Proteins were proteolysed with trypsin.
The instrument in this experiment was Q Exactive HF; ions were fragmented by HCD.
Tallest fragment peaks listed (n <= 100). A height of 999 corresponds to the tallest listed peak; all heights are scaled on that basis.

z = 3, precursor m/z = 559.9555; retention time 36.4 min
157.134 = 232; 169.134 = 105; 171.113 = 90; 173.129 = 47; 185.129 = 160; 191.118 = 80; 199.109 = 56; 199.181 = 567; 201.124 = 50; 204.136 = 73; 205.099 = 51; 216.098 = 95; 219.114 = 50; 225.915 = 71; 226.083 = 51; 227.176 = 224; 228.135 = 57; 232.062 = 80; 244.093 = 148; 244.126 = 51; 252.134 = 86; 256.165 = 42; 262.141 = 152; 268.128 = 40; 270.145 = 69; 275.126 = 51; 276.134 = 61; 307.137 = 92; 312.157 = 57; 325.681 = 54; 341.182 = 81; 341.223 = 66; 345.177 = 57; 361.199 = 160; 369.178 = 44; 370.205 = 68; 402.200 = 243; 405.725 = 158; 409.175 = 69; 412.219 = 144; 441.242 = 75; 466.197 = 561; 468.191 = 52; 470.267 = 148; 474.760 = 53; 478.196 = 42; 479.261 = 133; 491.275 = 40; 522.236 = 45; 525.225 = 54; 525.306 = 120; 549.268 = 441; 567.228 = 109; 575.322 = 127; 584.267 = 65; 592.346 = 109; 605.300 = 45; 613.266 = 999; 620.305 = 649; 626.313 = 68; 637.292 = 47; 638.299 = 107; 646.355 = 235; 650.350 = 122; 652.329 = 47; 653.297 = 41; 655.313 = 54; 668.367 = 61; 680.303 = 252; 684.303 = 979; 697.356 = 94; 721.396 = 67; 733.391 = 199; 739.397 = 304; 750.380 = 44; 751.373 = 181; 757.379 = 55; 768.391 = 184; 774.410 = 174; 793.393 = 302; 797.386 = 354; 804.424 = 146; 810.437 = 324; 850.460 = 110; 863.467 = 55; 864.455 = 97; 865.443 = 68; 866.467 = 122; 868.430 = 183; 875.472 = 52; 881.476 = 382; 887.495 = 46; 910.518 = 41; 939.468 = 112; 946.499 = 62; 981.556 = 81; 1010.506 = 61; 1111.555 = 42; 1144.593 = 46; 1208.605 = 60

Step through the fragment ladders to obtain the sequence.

Charge 3+ and m/z 559.9555 put the neutral mass of the precursor at 1676.845 Da.

y series (read from the C-terminus; start 19.018, water plus a proton):
y2 262.141: +243.123 = a gap that may be D + K, or R + S (this step gives no order)
y3 409.175: +147.034 = M(+15.99)
y4 466.197: +57.022 = G
y5 613.266: +147.069 = F
y6 684.303: +71.037 = A
y7 797.386: +113.083 = L/I
y8 868.430: +71.044 = A
y9 939.468: +71.038 = A
y10 1010.506: +71.038 = A
y11 1111.555: +101.049 = T
y12 1208.605: +97.050 = P
Mass difference, last y ion to MH+: 469.25 = residues not identified by this step

b series, read from the N-terminus, starting from a proton (1.007):
b2 227.176: +226.169 = possibly L/I + L/I
b3 341.223: +114.047 = N
b4 470.267: +129.044 = E
b6 668.367: +198.100 = a gap that may be P + T (this step gives no order)
b7 739.397: +71.030 = A
b8 810.437: +71.040 = A
b9 881.476: +71.039 = A

From these steps alone: <gap 226.169>NEPTAAALAFGM[Oxidation]<gap 243.123>. L = Leu or Ile.

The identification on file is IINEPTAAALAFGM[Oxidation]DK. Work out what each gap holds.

- II: calculated 226.168, observed 226.169
- DK: calculated 243.122, observed 243.123
Peptide mass: 1676.844 Da (calculated).

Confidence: 0.99
Fragment annotation:
- int. AL-CO, 157.134
- int. PT-CO, 171.113
- int. AL, 185.129
- int. AF-CO, 191.118
- int. PT, 199.109
- a2, 199.181
- int. FG, 205.099
- int. NE-CO, 216.098
- int. AF, 219.114
- int. NE-H2O, 226.083
- b2, 227.176
- int. IN, 228.135
- int. NE, 244.093
- y2-H2O, 244.126
- int. PTA-H2O, 252.134
- int. AAL, 256.165
- y2, 262.141
- int. PTA, 270.145
- int. AFG, 276.134
- y5 2+, 307.137
- int. PTAA, 341.182
- b3, 341.223
- y3-CH4SO, 345.177
- y4-CH4SO, 402.200
- y3, 409.175
- int. PTAAA, 412.219
- y4, 466.197
- b4, 470.267
- int. PTAAAL, 525.306
- y5-CH4SO, 549.268
- y5, 613.266
- y6-CH4SO, 620.305
- b6-H2O, 650.350
- b6, 668.367
- y6, 684.303
- b7-H2O, 721.396
- y7-CH4SO, 733.391
- b7, 739.397
- b8-NH3, 793.393
- y7, 797.386
- y8-CH4SO, 804.424
- b8, 810.437
- b9-H2O, 863.467
- b9-NH3, 864.455
- y8, 868.430
- b9, 881.476
- y9, 939.468
- y10-CH4SO, 946.499
- y10, 1010.506
- y11, 1111.555
- y12, 1208.605